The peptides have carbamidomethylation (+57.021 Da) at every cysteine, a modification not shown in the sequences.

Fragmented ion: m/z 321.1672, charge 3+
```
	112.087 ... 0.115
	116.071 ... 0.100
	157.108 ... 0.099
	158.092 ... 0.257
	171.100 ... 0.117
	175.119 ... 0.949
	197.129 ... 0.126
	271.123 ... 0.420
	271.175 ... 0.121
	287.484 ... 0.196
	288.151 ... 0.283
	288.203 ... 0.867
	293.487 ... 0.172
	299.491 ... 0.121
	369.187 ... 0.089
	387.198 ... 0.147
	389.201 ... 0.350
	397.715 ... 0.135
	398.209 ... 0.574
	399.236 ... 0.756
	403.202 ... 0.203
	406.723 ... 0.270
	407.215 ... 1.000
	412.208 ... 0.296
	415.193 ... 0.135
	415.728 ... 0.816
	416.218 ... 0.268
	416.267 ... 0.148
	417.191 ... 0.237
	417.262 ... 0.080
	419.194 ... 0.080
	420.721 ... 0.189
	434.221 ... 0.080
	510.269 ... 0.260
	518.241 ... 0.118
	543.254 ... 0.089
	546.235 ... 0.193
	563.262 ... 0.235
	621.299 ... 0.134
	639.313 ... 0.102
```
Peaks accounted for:
imm. R-NH3: 112.087
y1-H2O: 157.108
y1-NH3: 158.092
y1: 175.119
b2-NH3: 271.123
y2-NH3: 271.175
b2: 288.151
y2: 288.203
a3: 389.201
y3-NH3: 399.236
y6-H2O 2+: 406.723
y6-NH3 2+: 407.215
internal REE: 415.193
y6 2+: 415.728
b3: 417.191
a4: 518.241
internal REEQ: 543.254
b4: 546.235
Ranked matches:
1) MREEQIR (95%)
Monoisotopic mass: 960.4811 Da; Error: -1.4 ppm; Neutral mass: 960.480 Da; Residues the ladder does not order: none

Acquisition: Sample: Homo sapiens. Digestion was done with trypsin. Fragmented using HCD.